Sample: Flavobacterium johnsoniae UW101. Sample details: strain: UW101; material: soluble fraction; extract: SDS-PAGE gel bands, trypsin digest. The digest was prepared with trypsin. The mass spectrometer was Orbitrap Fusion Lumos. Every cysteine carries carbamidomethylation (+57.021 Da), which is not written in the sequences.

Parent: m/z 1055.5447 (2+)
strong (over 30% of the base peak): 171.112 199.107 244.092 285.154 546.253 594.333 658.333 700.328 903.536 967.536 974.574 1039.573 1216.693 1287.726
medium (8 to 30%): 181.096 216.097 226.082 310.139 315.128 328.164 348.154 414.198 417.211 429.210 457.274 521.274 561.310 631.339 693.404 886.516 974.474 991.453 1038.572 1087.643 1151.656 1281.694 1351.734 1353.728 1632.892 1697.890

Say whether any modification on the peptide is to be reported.
Yes: oxidation on M17.

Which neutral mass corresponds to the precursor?
2109.075 Da; that is (m/z − 1.00728) times 2.

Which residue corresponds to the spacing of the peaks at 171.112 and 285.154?
The residue matching the gap of 114.042 is asparagine (N), residue mass 114.043.

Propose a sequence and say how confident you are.
  VANEPTFAELAPLVHNM(ox)IK (firm)

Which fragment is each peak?
521.274: y4
658.333: y5
967.536: y8
1038.572: y9
1151.656: y10
1351.734: y12
171.112: b2
285.154: b3
414.198: b4
457.274: y4-CH4SO
594.333: y5-CH4SO
693.404: y6-CH4SO
903.536: y8-CH4SO
974.574: y9-CH4SO
1216.693: y11-CH4SO
315.128: internal ANE
348.154: internal FAE
417.211: internal PTFA
546.253: internal PTFAE
561.310: internal PLVHN
1039.573: y9 M+1

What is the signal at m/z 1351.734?
m/z 1351.734: y12, the last 12 residues (AELAPLVHNMIK), charge 1+.